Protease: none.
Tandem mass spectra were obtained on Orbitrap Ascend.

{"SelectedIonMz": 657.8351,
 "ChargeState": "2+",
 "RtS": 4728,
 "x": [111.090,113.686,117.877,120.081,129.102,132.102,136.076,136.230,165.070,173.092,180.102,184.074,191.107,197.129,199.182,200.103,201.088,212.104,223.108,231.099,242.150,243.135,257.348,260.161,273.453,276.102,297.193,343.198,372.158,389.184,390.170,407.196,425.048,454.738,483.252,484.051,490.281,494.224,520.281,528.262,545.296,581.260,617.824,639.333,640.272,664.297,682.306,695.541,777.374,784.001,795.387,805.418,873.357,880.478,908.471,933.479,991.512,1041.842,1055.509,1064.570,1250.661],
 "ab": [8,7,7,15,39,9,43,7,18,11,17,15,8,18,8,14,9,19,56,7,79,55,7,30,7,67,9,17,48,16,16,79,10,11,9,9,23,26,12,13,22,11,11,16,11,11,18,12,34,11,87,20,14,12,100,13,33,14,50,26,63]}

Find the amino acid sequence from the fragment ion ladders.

A neutral mass of 1313.656 Da follows from the precursor at m/z 657.8351 with charge 2+.

y ladder as read from the C-terminus, with water plus a proton (19.018) as the base:
y1 132.102: +113.084 = L/I
y2 260.161: +128.059 = Q
y3 407.196: +147.035 = M(+15.99)
y4 520.281: +113.085 = L/I
y? 1064.570: +544.289 = an open gap
Delta (MH+ - last y): 250.09 = a gap (could be C + F, or S + Y, in either order)

b ions, from the N-terminus, starting at a proton (1.007):
b? 494.224: +493.217 = an open gap
b? 581.260: +87.036 = S
b? 682.306: +101.046 = T
b? 795.387: +113.081 = L/I
b? 908.471: +113.084 = L/I
b? 1055.509: +147.038 = M(+15.99)
Interval from the last b ion to the full peptide (MH+ less H2O): 241.14 = a gap (could be L/I + Q, in either order)

b 494.224 plus y 1064.570 differs from the neutral mass plus two protons by 243.12 = a gap (could be D + K, or R + S, in either order)

These singly charged ions give only part of the sequence: <250.09><243.12>STLLM(ox)QL. Read L as L or I.

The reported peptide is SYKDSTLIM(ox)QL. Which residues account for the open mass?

Gap 250.09 -> SY (250.095)
Gap 243.12 -> KD (243.122)
Whole peptide: calculated 1313.654 Da, measured 1313.656.

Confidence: 99%
Explained peaks: 908.47 is b_8 | 795.39 is b_7 | 407.20 is y_3 | 242.15 is y_2-H2O | 276.10 is internal M(ox)Q | 223.11 is a_2 | 243.14 is y_2-NH3 | 1055.51 is b_9 | 136.08 is immonium Y | 777.37 is b_7-H2O | 991.51 is b_9-CH4SO | 260.16 is y_2 | 1064.57 is y_9 | 494.22 is b_4 | 682.31 is b_6 | 343.20 is y_3-CH4SO | 389.18 is y_3-H2O | 390.17 is y_3-NH3 | 528.26 is b_9²⁺ | 880.48 is a_8 | 520.28 is y_4 | 664.30 is b_6-H2O | 454.74 is b_8²⁺ | 581.26 is b_5 | 132.10 is y_1